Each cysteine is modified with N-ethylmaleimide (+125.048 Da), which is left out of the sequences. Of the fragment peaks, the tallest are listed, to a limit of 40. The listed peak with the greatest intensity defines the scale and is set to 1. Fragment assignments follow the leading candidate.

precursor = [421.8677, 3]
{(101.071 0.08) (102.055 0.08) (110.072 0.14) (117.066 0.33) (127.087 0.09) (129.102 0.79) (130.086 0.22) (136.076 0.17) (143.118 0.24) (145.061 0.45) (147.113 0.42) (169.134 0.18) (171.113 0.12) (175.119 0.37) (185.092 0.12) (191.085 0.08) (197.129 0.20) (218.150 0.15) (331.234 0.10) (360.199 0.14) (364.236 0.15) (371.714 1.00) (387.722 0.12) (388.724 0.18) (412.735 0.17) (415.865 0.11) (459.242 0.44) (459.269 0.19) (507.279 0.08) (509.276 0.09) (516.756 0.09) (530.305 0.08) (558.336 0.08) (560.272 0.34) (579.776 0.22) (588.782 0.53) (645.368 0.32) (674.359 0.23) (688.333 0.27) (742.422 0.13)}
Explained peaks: 129.10 [y1-H2O+], 588.78 [y10++], 145.06 [b2+], 459.24 [y7++], 147.11 [y1+], 560.27 [y9++], 117.07 [a2+], 688.33 [y5+], 579.78 [y10-H2O++], 130.09 [y1-NH3+], 218.15 [y2+], 415.87 [p-H2O+++], 331.23 [y3+], 516.76 [y8++], 102.06 [imm(E)]
Interpretation: SGSDTKCELAK
Match confidence: confident
Also possible: none in contention
PTMs: only the fixed ones
Calculated mass: 1262.5813 Da
Mass error: +0.0 ppm
Share of listed intensity explained: 49%
Bonds covered: 8 of 10
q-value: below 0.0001
Source protein: N-terminal kinase-like protein (yata, Q9VAH7)
Location: 53-63
Taxon: Drosophila melanogaster
Order not shown by the fragments: T5-K6, C7-E8

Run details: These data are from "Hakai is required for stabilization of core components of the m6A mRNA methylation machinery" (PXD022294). Organism(s): Drosophila melanogaster. Conditions of this sample: strain: S2R+; material: cells; genotype: control knockdown (lacZ dsRNA). The protein sample was treated with trypsin for digestion. Instrument and fragmentation method: Q Exactive Plus, HCD.